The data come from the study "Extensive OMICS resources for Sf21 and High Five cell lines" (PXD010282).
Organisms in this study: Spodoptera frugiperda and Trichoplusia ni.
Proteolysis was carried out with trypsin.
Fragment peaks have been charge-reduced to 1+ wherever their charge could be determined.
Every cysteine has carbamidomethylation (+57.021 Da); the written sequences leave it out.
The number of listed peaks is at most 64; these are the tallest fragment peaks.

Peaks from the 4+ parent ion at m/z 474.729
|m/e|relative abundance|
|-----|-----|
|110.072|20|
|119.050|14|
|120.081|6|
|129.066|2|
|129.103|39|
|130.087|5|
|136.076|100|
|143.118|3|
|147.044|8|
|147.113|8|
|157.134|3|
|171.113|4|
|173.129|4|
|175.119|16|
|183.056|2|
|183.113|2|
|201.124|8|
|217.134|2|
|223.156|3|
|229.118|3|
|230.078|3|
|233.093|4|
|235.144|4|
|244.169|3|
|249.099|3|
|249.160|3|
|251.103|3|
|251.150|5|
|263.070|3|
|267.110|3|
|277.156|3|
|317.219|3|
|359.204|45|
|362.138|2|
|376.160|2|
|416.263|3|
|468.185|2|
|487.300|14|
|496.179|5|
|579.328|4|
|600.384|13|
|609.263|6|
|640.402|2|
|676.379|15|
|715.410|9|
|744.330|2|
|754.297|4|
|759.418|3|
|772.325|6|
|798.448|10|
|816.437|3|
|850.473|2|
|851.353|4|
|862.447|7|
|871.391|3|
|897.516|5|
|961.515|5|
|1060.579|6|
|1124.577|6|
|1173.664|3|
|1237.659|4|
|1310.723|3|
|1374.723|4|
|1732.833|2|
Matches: {"YDNEHLYVM(ox)DIKPSR": 0.99}
Matched intensity: 65%
Backbone bonds with an ion: 11 of 14
Precursor neutral mass: 1894.887 Da
Order taken from the database: D2-E4, P13-S14
Peak annotations:
136.076 → immonium Y
359.204 → y3
110.072 → immonium H
175.119 → y1
487.300 → y4
600.384 → y5
798.448 → y7-CH4SO
715.410 → y6
201.124 → int(DI-CO)
862.447 → y7
1060.579 → y9-CH4SO
772.325 → b6
1124.577 → y9
897.516 → y8-CH4SO
496.179 → int(DNEH)
251.150 → int(HL)
961.515 → y8
1237.659 → y10
1374.723 → y11
277.156 → int(LY)
230.078 → int(DN)
249.160 → int(LY-CO)
1173.664 → y10-CH4SO
249.099 → int(EH-H2O)
267.110 → int(EH)
251.103 → a2
263.070 → int(M(ox)D)
229.118 → int(DI)
223.156 → int(HL-CO)
1310.723 → y11-CH4SO
744.330 → a6
362.138 → int(VM(ox)D)
1732.833 → y14